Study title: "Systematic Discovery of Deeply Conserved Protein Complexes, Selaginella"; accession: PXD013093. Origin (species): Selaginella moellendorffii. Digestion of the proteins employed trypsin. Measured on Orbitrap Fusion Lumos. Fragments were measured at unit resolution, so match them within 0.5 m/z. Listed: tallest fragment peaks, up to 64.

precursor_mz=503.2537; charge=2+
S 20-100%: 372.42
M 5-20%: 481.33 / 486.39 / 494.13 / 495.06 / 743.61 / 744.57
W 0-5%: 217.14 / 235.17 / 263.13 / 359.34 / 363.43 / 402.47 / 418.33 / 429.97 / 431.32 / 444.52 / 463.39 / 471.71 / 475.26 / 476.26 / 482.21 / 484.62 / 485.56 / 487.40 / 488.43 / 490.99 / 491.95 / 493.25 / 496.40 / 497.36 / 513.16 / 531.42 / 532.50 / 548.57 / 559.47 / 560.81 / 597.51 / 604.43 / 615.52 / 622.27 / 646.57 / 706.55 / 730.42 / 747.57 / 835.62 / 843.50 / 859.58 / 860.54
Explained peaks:
- y4, 531.42
- y5, 646.57
- y6, 743.61
- y6^2+, 372.42
- y7^2+, 429.97
- b2, 263.13
- b4, 475.26
- y4 iso1, 532.50
- y6 iso1, 744.57
Top candidate: FDPDEVRK
How sure: near certain, 98%
Modified residues: none | Theoretical neutral mass: 1004.4927 Da | Explained intensity: 59% | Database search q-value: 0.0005 | Source protein: ATP synthase F1 complex delta/epsilon subunit N-terminal domain-containing protein (SELMODRAFT_166842, D8R026)